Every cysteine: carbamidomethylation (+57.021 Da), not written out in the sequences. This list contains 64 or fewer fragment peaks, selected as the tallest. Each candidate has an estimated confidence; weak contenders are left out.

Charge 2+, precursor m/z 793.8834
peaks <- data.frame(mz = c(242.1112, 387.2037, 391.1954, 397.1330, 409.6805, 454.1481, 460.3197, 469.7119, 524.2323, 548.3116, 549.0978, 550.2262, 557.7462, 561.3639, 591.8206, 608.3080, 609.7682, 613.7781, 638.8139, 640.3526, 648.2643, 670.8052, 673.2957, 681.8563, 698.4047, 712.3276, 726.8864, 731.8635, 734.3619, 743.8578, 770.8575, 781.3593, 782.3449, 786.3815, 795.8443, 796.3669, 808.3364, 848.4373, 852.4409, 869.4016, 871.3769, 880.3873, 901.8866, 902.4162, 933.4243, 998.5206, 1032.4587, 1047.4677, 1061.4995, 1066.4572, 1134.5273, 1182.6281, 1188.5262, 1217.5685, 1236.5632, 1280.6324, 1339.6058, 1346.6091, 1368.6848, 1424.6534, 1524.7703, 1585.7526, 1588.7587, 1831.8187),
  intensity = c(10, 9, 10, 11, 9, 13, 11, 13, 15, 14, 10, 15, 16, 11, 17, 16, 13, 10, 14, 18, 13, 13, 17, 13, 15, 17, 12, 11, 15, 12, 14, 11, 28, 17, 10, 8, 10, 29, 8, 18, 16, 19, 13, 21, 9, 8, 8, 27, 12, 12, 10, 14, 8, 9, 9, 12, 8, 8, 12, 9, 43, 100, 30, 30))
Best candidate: AM(ox)ADSPHYHTVLTK, 90%
Modifications: oxidation on M2
Elemental formula: C69H107N19O22S
Precursor mass error: -2.3 ppm
Matched intensity: 11%
Bonds covered: 7 of 13
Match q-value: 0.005
Source protein: Cystathionine beta-synthase (Cbs, Q91WT9)
Location: 56-69
Residues the ladder does not order: A1-M2, A3-D4, P6-H9, T13-K14
Assigned peaks: y10^2 at 591.8206 | y10 at 1182.6281 | y9^2 at 548.3116 | y11-17 at 1280.6324 | y12 at 1368.6848 | y5 at 561.3639 | y4 at 460.3197 | b11^2 at 613.7781 | b12 at 1339.6058

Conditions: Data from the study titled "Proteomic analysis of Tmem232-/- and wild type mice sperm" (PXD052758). Species: Mus musculus. The sample: material: sperm from caudal epididymis; time: 8 weeks old; multiplexed genotypes: Tmem232 knockout and wild type. Digested with trypsin. Recorded on timsTOF Pro. Charge deconvolution was applied to those fragments whose charge was readable.